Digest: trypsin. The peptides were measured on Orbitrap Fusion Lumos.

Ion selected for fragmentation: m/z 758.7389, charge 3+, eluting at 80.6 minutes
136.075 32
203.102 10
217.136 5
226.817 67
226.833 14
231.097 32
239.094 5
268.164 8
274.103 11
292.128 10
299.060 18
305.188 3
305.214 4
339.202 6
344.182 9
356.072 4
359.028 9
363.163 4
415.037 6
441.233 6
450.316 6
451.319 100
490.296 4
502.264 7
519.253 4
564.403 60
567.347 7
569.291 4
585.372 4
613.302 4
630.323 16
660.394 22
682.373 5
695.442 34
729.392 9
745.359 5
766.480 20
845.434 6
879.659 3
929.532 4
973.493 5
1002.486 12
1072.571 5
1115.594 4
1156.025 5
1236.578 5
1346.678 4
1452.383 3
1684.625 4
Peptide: TELPIGAYQVSGEYAMIK[+304.2071]
Assignment confidence: uncertain
Also possible: TELPLGAYQVSGEYAMIK[+304.2071] - uncertain
These differ only by I and L, which have the same mass.
Measured neutral mass: 2273.195 Da
Annotated peaks, taking the likeliest candidate: 136.08 = imm(Y), 203.10 = a2+, 231.10 = b2+, 268.16 = int(PIG), 274.10 = int(SGE), 292.13 = int(YQ), 305.21 = tag ion, 339.20 = int(PIGA), 344.18 = b3+, 363.16 = int(AYQ), 441.23 = b4+, 451.32 = y1+, 502.26 = int(PIGAY), 564.40 = y2+, 630.32 = int(PIGAYQ), 682.37 = b7+, 695.44 = y3+, 766.48 = y4+, 845.43 = b8+, 929.53 = y5+, 973.49 = b9+, 1072.57 = b10+, 1115.59 = y7+